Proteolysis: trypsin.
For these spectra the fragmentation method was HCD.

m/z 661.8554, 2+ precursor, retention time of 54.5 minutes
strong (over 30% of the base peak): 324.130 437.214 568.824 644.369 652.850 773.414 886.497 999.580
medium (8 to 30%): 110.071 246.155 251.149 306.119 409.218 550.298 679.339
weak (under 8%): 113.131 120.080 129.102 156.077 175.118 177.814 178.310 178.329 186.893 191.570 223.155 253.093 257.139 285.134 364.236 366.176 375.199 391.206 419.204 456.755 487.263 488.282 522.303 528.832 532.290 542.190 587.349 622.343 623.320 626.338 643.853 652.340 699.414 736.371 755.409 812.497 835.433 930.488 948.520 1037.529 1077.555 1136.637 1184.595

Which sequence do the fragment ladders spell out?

The precursor, m/z 661.8554 with charge state 2+, has neutral mass 1321.696 Da.

y series, read from the C-terminus, starting from water plus a proton (19.018):
y1 175.118: +156.100 = R
y2 246.155: +71.037 = A
y3 375.199: +129.044 = E
y4 488.282: +113.083 = L/I
y5 587.349: +99.067 = V
y6 644.369: +57.020 = G
y7 773.414: +129.045 = E
y8 886.497: +113.083 = L/I
y9 999.580: +113.083 = L/I
y10 1136.637: +137.057 = H
Taking the last y ion from MH+ leaves 186.07 = perhaps W, or A + D, or E + G (order unknown)

b series (read from the N-terminus; start 1.007, a proton):
b ion 324.130: +323.123 = perhaps H + W (order unknown)
b ion 437.214: +113.084 = L/I
b ion 550.298: +113.084 = L/I
b ion 679.339: +129.041 = E
b ion 835.433: +156.094 = perhaps R, or G + V (order unknown)
b ion 948.520: +113.087 = L/I
b ion 1077.555: +129.035 = E
End of the b ladder to MH+ - H2O: 227.14 = perhaps A + R, or L/I + N, or Q + V (order unknown)

That gives {186.07}HLLEGVLEAR; these steps do not settle the rest. Any L could be I.

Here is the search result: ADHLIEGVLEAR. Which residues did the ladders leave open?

AD weighs 186.064, for the gap of 186.07.
Its calculated mass is 1321.699 Da, and the precursor gives 1321.696.

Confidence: confident
Labelled peaks:
immonium H 110.071
y1 175.118
int(HL-CO) 223.155
y2 246.155
int(HL) 251.149
int(DH) 253.093
b3-H2O 306.119
b3 324.130
int(HLI) 364.236
int(DHL) 366.176
y3 375.199
b8-H2O 2+ 409.218
b4-H2O 419.204
b4 437.214
y4 488.282
a5 522.303
b5-H2O 532.290
b5 550.298
y10 2+ 568.824
y5 587.349
y11 2+ 626.338
y6 644.369
p-H2O 2+ 652.850
b6 679.339
y7-H2O 755.409
y7 773.414
b8 835.433
y8 886.497
b9 948.520
y9 999.580
b10 1077.555
y10 1136.637